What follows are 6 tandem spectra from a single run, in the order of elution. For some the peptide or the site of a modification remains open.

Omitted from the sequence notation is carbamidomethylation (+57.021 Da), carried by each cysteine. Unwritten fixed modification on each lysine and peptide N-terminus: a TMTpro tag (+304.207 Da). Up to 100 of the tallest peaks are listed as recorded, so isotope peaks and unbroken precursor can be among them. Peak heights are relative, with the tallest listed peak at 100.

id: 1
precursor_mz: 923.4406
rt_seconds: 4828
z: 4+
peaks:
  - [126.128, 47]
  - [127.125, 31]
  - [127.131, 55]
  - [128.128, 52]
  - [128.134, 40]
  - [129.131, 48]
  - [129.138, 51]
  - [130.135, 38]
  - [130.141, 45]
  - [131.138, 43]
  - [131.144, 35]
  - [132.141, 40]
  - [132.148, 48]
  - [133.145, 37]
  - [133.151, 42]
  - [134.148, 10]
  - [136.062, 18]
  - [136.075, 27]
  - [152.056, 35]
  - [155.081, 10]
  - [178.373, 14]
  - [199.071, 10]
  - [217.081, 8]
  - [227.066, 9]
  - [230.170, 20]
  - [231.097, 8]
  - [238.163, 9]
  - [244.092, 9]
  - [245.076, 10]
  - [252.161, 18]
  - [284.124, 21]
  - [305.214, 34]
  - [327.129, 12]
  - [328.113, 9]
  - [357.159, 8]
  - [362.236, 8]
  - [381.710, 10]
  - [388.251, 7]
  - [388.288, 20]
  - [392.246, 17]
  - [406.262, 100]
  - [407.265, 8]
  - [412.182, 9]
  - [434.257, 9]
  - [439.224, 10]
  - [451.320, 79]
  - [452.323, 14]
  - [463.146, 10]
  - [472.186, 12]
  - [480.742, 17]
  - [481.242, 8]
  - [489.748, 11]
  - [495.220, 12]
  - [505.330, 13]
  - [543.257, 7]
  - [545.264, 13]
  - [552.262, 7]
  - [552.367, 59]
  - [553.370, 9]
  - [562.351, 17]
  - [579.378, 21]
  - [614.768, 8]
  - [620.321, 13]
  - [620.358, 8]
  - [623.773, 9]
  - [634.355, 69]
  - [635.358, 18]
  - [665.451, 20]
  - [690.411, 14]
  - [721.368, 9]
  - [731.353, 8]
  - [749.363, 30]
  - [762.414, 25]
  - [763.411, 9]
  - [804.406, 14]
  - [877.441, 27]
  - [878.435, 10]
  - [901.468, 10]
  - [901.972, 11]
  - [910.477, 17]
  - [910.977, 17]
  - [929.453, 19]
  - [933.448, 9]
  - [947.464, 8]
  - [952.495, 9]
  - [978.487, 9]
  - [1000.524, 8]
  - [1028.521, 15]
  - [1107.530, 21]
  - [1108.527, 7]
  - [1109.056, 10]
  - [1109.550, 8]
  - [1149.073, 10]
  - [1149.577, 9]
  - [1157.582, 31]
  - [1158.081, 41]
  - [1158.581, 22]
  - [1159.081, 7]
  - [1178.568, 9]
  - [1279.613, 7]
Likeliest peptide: TPMQDTEATPGEQT(ph)PDRPQSGSGGSELTK 0.70 / TPMQDTEATPGEQTPDRPQS(ph)GSGGSELTK 0.10 / TPMQDTEATPGEQTPDRPQSGSGGS(ph)ELTK 0.10 / TPMQDTEATPGEQTPDRPQSGS(ph)GGSELTK 0.10
Peaks accounted for for the first candidate:
y1+ 451.320
y2+ 552.367
y3+ 665.451
y15++ 910.477
b1+ 406.262
b3+ 634.355
b4+ 762.414
b5+ 877.441
b6+ 978.487
b7+ 1107.530
b8+ 1178.568
b9+ 1279.613
y15-H2O++ 901.468
y19-H3PO4++ 1109.056
y20-H3PO4++ 1157.582
internal-PGE 284.124
internal-PMQ 357.159
internal-PGEQ 412.182
internal-PMQD 472.186
cleaved tag 305.214
reporter 126.128
reporter 127.125
reporter 127.131
reporter 128.128
reporter 128.134
reporter 129.131
reporter 129.138
reporter 130.135
reporter 130.141
reporter 131.138
reporter 131.144
reporter 132.141
reporter 132.148
reporter 133.145
reporter 133.151
reporter 134.148
b1+ 13C 407.265
y1+ 13C 452.323
y2+ 13C 553.370
b3+ 13C 635.358
b4+ 13C 763.411
y15-H2O++ 13C 901.972
y15++ 13C 910.977
b7+ 13C 1108.527
y19-H3PO4++ 13C 1109.550
y20-H3PO4++ 13C 1158.081
y20-H3PO4++ 13C2 1158.581
y20-H3PO4++ 13C3 1159.081

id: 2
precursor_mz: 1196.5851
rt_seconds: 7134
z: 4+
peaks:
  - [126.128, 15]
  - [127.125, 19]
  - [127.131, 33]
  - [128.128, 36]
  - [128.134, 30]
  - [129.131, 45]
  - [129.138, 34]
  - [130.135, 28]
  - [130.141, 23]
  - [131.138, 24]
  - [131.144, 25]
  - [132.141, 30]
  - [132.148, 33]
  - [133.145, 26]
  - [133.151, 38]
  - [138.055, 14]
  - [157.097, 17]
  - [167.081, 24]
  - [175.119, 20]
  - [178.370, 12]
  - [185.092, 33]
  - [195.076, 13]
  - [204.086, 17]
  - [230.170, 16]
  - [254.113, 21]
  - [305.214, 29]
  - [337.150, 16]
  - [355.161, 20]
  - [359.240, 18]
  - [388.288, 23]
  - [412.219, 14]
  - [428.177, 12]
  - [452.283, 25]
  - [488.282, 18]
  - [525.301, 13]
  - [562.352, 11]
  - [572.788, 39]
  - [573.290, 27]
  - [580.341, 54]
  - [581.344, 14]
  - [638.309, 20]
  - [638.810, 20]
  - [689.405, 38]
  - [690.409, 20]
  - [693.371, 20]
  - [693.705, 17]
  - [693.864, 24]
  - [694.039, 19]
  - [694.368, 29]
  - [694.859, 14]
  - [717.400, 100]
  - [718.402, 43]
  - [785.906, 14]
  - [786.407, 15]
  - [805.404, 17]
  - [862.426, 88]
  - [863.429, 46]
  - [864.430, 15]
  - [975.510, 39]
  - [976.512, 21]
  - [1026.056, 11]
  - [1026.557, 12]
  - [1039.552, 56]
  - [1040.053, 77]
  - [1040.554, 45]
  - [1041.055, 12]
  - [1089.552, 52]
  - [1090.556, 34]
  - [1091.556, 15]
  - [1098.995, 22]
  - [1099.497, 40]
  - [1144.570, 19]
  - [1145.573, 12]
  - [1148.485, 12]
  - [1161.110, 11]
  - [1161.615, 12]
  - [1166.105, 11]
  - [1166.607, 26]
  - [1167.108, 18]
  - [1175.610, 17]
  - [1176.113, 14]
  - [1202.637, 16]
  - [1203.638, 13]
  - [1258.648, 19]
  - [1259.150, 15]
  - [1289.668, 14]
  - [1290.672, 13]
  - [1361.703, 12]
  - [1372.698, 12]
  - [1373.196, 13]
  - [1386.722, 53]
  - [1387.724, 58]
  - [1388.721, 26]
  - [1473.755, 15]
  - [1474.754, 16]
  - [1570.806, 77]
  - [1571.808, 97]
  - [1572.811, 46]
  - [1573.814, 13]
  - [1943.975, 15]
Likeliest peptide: FQHPNTDMLQEKPSS(ph)PSPMPSSTPSPSLNLGSTEEAIR 0.50 / FQHPNTDMLQEKPSSPS(ph)PMPSSTPSPSLNLGSTEEAIR 0.40 / FQHPNTDMLQEKPS(ph)SPSPMPSSTPSPSLNLGSTEEAIR 0.10
Peaks accounted for for the first candidate:
y1+ 175.119
y3+ 359.240
y4+ 488.282
y7+ 805.404
y8+ 862.426
y9+ 975.510
y10+ 1089.552
y11+ 1202.637
y12+ 1289.668
y13+ 1386.722
y13++ 693.864
y14+ 1473.755
y15+ 1570.806
y15++ 785.906
b1+ 452.283
b2+ 580.341
b3+ 717.400
b7+ 1144.570
b7++ 572.788
b8++ 638.309
b12++ 1039.552
b12+++ 693.371
b15-H3PO4++ 1166.105
a3+ 689.405
internal-PS-CO 157.097
internal-PS-H2O 167.081
internal-PS 185.092
internal-PSLN 412.219
internal-PNTD 428.177
internal-PSLNL 525.301
internal-EK 562.352
internal-QEK 690.409
cleaved tag 305.214
reporter 126.128
reporter 127.125
reporter 127.131
reporter 128.128
reporter 128.134
reporter 129.131
reporter 129.138
reporter 130.135
reporter 130.141
reporter 131.138
reporter 131.144
reporter 132.141
reporter 132.148
reporter 133.145
reporter 133.151
b7++ 13C 573.290
b2+ 13C 581.344
b8++ 13C 638.810
b12+++ 13C 693.705
b12+++ 13C2 694.039
b12+++ 13C3 694.368
b3+ 13C 718.402
y15++ 13C 786.407
y8+ 13C 863.429
y8+ 13C2 864.430
y9+ 13C 976.512
b12++ 13C 1040.053
b12++ 13C2 1040.554
b12++ 13C3 1041.055
y10+ 13C 1090.556
y10+ 13C2 1091.556
b7+ 13C 1145.573
b15-H3PO4++ 13C 1166.607
b15-H3PO4++ 13C2 1167.108
y11+ 13C 1203.638
y12+ 13C 1290.672
y13+ 13C 1387.724
y13+ 13C2 1388.721
y14+ 13C 1474.754
y15+ 13C 1571.808
y15+ 13C2 1572.811
y15+ 13C3 1573.814

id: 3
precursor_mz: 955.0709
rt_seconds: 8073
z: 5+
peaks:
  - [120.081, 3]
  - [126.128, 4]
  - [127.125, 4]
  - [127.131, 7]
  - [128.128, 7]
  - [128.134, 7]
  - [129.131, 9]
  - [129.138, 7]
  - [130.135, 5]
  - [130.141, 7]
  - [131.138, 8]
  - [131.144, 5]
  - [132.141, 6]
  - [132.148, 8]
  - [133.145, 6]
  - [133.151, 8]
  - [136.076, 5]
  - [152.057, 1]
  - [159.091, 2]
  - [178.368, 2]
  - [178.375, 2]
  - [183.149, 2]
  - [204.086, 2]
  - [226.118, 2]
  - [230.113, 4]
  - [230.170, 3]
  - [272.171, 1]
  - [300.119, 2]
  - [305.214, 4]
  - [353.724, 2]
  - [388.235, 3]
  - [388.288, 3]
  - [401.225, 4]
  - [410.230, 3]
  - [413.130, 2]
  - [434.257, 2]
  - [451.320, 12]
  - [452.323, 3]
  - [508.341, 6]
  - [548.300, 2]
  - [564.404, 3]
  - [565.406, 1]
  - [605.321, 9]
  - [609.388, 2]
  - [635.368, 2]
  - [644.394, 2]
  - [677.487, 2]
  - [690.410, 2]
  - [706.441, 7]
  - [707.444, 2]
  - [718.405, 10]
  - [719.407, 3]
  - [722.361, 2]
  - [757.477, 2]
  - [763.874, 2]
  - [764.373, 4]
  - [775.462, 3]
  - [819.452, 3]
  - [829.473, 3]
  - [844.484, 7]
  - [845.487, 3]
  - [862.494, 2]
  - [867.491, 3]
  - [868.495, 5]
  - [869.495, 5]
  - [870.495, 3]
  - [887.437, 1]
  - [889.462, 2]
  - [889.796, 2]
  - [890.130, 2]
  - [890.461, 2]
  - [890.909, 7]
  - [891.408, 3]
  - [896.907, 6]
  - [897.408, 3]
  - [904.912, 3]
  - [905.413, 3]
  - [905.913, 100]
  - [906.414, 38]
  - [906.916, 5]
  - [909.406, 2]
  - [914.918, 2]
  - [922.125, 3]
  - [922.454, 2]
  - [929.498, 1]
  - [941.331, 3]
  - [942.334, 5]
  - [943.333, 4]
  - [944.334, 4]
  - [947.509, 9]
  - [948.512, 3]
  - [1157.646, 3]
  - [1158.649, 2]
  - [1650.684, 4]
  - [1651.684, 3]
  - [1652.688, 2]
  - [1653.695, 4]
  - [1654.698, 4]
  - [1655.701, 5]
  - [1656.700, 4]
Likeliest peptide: NEGITQPLPDSPKPM(ox)GTDQAIDALSSDFTCSS(ph)PTGK 0.85
Peaks accounted for:
y1+ 451.320
y2+ 508.341
y3+ 609.388
y4+ 706.441
y4++ 353.724
b2+ 548.300
b3+ 605.321
b4+ 718.405
b5+ 819.452
b6+ 947.509
b8+ 1157.646
y5-H3PO4+ 775.462
y5-H3PO4++ 388.235
y6-H3PO4+ 862.494
b6-H2O+ 929.498
a4+ 690.410
internal-PDS 300.119
internal-PDSPK 829.473
imm. F 120.081
cleaved tag 305.214
reporter 126.128
reporter 127.125
reporter 127.131
reporter 128.128
reporter 128.134
reporter 129.131
reporter 129.138
reporter 130.135
reporter 130.141
reporter 131.138
reporter 131.144
reporter 132.141
reporter 132.148
reporter 133.145
reporter 133.151
y1+ 13C 452.323
y4+ 13C 707.444
b4+ 13C 719.407
b6+ 13C 948.512
b8+ 13C 1158.649

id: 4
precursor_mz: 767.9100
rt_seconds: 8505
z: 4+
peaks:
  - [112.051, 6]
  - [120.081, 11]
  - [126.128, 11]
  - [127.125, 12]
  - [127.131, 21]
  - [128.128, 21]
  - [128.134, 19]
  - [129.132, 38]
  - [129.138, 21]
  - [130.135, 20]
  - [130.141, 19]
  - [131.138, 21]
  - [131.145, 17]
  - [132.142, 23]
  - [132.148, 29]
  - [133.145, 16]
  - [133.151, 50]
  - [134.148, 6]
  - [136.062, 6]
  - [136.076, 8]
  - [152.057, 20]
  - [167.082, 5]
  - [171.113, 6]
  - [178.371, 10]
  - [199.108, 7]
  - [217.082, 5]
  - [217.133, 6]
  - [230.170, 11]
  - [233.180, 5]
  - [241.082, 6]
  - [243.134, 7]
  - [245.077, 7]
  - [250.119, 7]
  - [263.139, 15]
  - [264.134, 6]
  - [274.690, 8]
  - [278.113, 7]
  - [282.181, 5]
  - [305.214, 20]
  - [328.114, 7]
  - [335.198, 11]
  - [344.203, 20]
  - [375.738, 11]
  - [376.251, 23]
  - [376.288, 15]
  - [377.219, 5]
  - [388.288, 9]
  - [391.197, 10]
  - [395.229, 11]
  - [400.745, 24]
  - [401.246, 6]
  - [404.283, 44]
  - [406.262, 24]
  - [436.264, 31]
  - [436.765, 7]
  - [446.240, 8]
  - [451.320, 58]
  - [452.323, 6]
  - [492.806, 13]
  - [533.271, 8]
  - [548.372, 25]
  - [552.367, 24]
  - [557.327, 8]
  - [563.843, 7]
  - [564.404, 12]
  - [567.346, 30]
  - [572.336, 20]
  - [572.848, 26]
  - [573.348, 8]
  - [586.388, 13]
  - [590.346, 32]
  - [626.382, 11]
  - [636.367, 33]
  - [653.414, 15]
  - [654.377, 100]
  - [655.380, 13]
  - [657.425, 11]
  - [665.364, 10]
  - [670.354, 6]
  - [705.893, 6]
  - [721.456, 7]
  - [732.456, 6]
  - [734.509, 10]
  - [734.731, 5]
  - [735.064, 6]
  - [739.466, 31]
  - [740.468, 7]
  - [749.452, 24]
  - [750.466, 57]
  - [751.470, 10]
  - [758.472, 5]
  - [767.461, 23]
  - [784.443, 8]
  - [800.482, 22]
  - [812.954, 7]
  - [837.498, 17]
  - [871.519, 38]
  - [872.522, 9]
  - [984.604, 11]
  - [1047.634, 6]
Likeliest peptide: TPSPLALEDTVELSS(ph)PPLSPTTK 0.60 / TPSPLALEDTVELS(ph)SPPLSPTTK 0.20 / TPSPLALEDT(ph)VELSSPPLSPTTK 0.15
Peaks accounted for for the first candidate:
y1+ 451.320
y2+ 552.367
y3+ 653.414
y4+ 750.466
y4++ 375.738
y5+ 837.498
y7+ 1047.634
y8++ 572.848
b1+ 406.262
b3+ 590.346
b5+ 800.482
b6+ 871.519
b7+ 984.604
y4-H2O+ 732.456
y8-H2O++ 563.843
b3-H2O+ 572.336
internal-PLA 282.181
internal-PSPL 395.229
cleaved tag 305.214
reporter 126.128
reporter 127.125
reporter 127.131
reporter 128.128
reporter 128.134
reporter 129.132
reporter 129.138
reporter 130.135
reporter 130.141
reporter 131.138
reporter 131.145
reporter 132.142
reporter 132.148
reporter 133.145
reporter 133.151
reporter 134.148
y1+ 13C 452.323
y8++ 13C 573.348
y4+ 13C 751.470
b6+ 13C 872.522

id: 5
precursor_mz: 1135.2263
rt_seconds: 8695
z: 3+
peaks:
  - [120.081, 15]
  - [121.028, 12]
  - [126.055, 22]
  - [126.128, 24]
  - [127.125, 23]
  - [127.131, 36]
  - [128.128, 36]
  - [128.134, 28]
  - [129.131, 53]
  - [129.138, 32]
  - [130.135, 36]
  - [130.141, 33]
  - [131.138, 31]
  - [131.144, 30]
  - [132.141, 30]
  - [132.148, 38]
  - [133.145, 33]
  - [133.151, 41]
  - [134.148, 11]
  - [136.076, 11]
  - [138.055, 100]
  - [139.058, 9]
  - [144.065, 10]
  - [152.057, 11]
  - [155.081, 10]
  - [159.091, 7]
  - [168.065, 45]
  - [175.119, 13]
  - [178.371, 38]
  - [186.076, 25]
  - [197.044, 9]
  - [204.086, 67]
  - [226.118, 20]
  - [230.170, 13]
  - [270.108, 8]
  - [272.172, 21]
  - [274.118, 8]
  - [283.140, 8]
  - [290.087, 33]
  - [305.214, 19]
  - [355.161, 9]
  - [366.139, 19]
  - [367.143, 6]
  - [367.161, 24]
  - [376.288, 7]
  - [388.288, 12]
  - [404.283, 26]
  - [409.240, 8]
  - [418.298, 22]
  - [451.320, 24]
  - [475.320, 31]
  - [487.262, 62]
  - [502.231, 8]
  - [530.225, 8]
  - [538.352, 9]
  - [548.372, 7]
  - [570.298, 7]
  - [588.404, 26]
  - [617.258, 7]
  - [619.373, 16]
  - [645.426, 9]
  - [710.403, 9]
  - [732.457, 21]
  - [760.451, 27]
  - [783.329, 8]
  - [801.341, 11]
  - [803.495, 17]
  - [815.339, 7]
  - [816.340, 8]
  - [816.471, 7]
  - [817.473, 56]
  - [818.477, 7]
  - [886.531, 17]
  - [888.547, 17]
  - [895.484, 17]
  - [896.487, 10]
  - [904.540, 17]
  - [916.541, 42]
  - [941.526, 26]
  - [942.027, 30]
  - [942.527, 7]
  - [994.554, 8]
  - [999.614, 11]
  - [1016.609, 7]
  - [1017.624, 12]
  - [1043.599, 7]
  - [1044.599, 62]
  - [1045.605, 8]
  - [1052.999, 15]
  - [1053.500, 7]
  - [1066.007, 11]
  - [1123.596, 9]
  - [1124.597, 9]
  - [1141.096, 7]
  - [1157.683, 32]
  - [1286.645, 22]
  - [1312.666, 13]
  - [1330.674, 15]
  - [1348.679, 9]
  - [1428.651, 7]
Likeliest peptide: VALGDGVQLPPGDYSTTPGGTLFSTT(ph)PGGTR 0.70 / VALGDGVQLPPGDYSTTPGGTLFS(ph)TTPGGTR 0.05
Peaks accounted for for the first candidate:
y1+ 175.119
y5+ 487.262
y14+ 1428.651
b1+ 404.283
b2+ 475.320
b3+ 588.404
b4+ 645.426
b5+ 760.451
b6+ 817.473
b7+ 916.541
b8+ 1044.599
b9+ 1157.683
y6-H3PO4+ 570.298
y14-H3PO4+ 1330.674
a1+ 376.288
a5+ 732.457
a7+ 888.547
a8+ 1016.609
internal-PGD 270.108
internal-PPGD 367.161
internal-PPGDY 530.225
internal-PPGDYS 617.258
imm. F 120.081
imm. Y 136.076
cleaved tag 305.214
reporter 126.128
reporter 127.125
reporter 127.131
reporter 128.128
reporter 128.134
reporter 129.131
reporter 129.138
reporter 130.135
reporter 130.141
reporter 131.138
reporter 131.144
reporter 132.141
reporter 132.148
reporter 133.145
reporter 133.151
reporter 134.148
b6+ 13C 818.477
b8+ 13C 1045.605

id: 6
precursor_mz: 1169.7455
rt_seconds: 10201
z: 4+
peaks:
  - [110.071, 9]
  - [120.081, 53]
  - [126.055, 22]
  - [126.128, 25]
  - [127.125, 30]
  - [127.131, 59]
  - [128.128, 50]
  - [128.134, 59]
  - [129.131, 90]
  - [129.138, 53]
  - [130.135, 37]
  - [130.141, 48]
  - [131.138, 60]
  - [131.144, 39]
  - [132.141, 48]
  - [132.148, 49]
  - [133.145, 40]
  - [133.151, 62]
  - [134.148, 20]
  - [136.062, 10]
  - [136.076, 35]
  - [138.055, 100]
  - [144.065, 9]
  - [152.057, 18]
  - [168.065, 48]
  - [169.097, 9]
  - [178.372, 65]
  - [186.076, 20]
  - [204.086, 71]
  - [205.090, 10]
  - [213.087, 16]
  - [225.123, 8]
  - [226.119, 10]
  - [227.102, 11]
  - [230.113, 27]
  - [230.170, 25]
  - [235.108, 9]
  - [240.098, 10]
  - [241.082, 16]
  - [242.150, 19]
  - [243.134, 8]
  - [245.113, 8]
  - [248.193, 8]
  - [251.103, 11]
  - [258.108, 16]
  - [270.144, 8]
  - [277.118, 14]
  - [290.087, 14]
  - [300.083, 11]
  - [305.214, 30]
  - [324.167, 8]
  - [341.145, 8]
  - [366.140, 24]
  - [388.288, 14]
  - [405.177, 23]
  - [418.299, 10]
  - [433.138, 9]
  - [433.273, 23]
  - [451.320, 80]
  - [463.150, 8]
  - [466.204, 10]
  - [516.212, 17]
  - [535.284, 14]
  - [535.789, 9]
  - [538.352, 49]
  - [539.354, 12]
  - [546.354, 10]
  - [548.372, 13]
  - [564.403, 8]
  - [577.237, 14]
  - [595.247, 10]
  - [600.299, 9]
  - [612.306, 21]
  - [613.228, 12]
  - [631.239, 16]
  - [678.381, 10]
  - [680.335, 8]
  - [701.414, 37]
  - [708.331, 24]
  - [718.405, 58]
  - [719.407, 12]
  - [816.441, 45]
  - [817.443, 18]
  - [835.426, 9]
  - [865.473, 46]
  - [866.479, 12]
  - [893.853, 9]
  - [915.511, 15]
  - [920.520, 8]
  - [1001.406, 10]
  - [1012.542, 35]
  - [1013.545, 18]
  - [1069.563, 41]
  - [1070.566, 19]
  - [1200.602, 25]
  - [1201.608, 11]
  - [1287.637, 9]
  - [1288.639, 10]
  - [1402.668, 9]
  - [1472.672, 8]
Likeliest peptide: QLGDFFGMSNSYAECYPATMDDMAVDS(ph)DEEVDYSK 0.45 / QLGDFFGMSNS(ph)YAECYPATMDDMAVDSDEEVDYSK 0.30 / QLGDFFGMSNSY(ph)AECYPATMDDMAVDSDEEVDYSK 0.10 / QLGDFFGMSNSYAECY(ph)PATMDDMAVDSDEEVDYSK 0.05
Peaks accounted for for the first candidate:
y1+ 451.320
y2+ 538.352
y3+ 701.414
y4+ 816.441
y5+ 915.511
b1+ 433.273
b2+ 546.354
b4+ 718.405
b5+ 865.473
b6+ 1012.542
b7+ 1069.563
b8+ 1200.602
b9+ 1287.637
y10-H3PO4+ 1472.672
internal-PAT 270.144
internal-DDMA 433.138
internal-TMDD 463.150
internal-PATMD 516.212
internal-PATMDD 631.239
imm. F 120.081
imm. Y 136.076
cleaved tag 305.214
reporter 126.128
reporter 127.125
reporter 127.131
reporter 128.128
reporter 128.134
reporter 129.131
reporter 129.138
reporter 130.135
reporter 130.141
reporter 131.138
reporter 131.144
reporter 132.141
reporter 132.148
reporter 133.145
reporter 133.151
reporter 134.148
y2+ 13C 539.354
b4+ 13C 719.407
y4+ 13C 817.443
b5+ 13C 866.479
b6+ 13C 1013.545
b7+ 13C 1070.566
b8+ 13C 1201.608
b9+ 13C 1288.639

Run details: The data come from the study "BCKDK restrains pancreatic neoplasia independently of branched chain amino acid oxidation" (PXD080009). This one is from Mus musculus. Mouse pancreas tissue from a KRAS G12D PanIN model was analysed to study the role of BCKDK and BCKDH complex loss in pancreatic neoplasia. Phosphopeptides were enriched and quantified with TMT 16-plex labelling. Recorded for this sample: material: pancreas tissue; extract: phosphopeptide enrichment (Fe-NTA). Proteins were digested with trypsin. Setup: Orbitrap Fusion Lumos, HCD.